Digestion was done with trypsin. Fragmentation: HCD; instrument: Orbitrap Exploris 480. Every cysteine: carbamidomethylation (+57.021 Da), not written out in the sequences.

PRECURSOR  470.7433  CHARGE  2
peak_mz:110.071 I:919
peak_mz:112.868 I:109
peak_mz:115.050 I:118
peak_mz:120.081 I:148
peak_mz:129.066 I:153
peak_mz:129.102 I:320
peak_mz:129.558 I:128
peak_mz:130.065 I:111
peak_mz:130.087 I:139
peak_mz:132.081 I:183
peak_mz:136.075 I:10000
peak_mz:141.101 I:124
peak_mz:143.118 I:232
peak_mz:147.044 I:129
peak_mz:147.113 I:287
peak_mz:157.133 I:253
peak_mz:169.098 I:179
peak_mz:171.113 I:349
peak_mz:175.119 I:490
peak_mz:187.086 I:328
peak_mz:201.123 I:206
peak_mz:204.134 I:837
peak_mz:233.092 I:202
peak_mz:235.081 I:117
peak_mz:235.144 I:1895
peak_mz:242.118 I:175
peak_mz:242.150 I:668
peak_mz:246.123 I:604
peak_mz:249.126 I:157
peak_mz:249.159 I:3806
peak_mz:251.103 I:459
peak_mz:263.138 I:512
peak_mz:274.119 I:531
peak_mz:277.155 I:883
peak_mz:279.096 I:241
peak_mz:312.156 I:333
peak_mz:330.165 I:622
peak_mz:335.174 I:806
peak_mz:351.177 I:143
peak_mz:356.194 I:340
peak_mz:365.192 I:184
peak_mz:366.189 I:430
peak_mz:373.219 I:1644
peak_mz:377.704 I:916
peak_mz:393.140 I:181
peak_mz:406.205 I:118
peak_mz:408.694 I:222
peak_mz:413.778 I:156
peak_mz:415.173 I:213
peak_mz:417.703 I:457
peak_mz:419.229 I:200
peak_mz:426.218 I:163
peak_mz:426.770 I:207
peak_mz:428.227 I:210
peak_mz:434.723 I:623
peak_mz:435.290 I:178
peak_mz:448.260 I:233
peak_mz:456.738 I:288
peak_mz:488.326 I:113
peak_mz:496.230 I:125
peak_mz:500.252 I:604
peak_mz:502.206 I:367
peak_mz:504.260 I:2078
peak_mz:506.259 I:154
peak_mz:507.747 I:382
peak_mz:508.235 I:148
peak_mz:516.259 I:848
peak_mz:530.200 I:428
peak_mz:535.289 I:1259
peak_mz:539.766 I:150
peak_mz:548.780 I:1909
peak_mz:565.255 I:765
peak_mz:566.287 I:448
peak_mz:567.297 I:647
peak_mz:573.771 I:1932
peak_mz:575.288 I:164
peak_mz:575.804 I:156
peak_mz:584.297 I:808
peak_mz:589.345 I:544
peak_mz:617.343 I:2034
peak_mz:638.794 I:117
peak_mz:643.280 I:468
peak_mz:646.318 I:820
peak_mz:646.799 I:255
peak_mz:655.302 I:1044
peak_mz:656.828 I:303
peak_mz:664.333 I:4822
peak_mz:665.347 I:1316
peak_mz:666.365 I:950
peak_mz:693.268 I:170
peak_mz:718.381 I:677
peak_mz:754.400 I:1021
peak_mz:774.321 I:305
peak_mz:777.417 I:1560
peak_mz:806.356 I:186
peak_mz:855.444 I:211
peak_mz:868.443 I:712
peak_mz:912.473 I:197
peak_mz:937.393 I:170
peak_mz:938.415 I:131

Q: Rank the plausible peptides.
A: YLESLMGK (confidence 99%)

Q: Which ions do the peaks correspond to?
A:
129.102  y1-H2O
130.087  y1-NH3
136.075  imm. Y
147.113  y1
204.134  y2
249.159  a2
277.155  b2
312.156  int LES-H2O
330.165  int LES
335.174  y3
448.260  y4
535.289  y5
646.318  y6-H2O
664.333  y6
777.417  y7

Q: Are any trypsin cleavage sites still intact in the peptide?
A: None were missed.

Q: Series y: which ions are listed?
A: y1, y2, y3, y4, y5, y6 and y7.